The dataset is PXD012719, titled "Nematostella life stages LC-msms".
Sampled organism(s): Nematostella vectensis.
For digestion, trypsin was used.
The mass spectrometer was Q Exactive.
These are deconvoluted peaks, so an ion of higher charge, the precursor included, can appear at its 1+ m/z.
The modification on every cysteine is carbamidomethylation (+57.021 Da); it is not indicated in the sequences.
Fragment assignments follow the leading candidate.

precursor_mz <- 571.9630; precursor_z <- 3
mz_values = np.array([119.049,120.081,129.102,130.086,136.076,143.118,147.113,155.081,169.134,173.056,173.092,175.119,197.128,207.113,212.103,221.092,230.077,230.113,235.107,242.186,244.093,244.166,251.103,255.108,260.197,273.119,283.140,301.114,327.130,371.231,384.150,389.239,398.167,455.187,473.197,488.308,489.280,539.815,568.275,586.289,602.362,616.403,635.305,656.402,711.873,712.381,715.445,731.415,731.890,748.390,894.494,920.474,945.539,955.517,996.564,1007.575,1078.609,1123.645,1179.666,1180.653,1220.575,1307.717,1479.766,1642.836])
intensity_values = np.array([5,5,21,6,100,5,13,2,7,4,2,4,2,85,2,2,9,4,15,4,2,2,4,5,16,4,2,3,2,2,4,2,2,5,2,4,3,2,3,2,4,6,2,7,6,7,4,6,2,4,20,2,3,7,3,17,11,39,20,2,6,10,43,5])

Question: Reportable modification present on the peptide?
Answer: The answer is no.

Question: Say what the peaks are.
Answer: y1 at 147.113 | y2 at 260.197 | y3 at 389.239 | y4 at 488.308 | y5 at 616.403 | y7 at 894.494 | y8 at 1007.575 | y9 at 1078.609 | y9++ at 539.815 | y10 at 1179.666 | y12 at 1307.717 | y13++ at 711.873 | y14 at 1479.766 | y15 at 1642.836 | b2 at 235.107 | y1-H2O at 129.102 | y1-NH3 at 130.086 | y2-H2O at 242.186 | y3-H2O at 371.231 | a2 at 207.113 | internal AT-H2O at 155.081 | internal GD at 173.056 | internal AT at 173.092 | internal GAT-H2O at 212.103 | internal YG at 221.092 | internal GDG at 230.077 | internal GAT at 230.113 | internal DGA at 244.093 | internal GDGA at 301.114 | immonium Y at 136.076 | y13++ 13C at 712.381

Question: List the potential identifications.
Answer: {"AYGDGATALYDKVEIK": "almost certain"}

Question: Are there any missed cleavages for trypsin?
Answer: 1 found, after K12.